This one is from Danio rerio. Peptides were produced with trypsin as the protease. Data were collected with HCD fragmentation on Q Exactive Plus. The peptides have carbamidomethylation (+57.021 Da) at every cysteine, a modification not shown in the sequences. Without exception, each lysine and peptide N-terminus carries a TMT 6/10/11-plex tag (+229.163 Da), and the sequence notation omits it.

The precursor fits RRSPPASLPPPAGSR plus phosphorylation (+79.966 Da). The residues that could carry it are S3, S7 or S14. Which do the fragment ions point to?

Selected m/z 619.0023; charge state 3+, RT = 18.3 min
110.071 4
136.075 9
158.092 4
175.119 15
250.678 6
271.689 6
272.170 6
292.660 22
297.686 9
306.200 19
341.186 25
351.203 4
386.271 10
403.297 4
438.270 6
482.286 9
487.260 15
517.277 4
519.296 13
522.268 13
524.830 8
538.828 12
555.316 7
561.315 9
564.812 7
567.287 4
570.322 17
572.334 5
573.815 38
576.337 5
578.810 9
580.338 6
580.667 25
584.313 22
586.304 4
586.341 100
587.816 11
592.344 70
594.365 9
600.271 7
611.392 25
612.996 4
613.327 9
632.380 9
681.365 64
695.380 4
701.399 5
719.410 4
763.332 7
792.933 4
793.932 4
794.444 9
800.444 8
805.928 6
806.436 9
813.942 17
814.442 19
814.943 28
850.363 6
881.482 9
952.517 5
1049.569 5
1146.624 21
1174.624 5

Judged by y12^2 at 573.815, y9 at 881.482 and y12 at 1146.624, the fit is to S3 and not to S7. Supporting ion data: y7^2 at 341.186, y12^2 at 573.815 and y7 at 681.365. Fit: S3, not S14. S3 bears the modification, and the peptide is RRS[+79.9663]PPASLPPPAGSR.

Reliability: almost certain
Peak assignments: 158.092 is y1-NH3, 175.119 is y1, 271.689 is b2^2, 292.660 is y6^2, 306.200 is b3-H3PO4^2, 341.186 is y7^2, 386.271 is b1, 482.286 is b7-H3PO4^2, 487.260 is y5, 522.268 is b7-H2O^2, 538.828 is b8-H3PO4^2, 564.812 is y12-H2O^2, 567.287 is y6-NH3, 573.815 is y12^2, 578.810 is b8-H2O^2, 584.313 is y6, 586.341 is p-H3PO4^3, 587.816 is b8^2, 611.392 is b3-H3PO4, 612.996 is p-H2O^3, 613.327 is p-NH3^3, 681.365 is y7, 794.444 is y8, 881.482 is y9, 952.517 is y10, 1049.569 is y11, 1146.624 is y12, 1174.624 is b8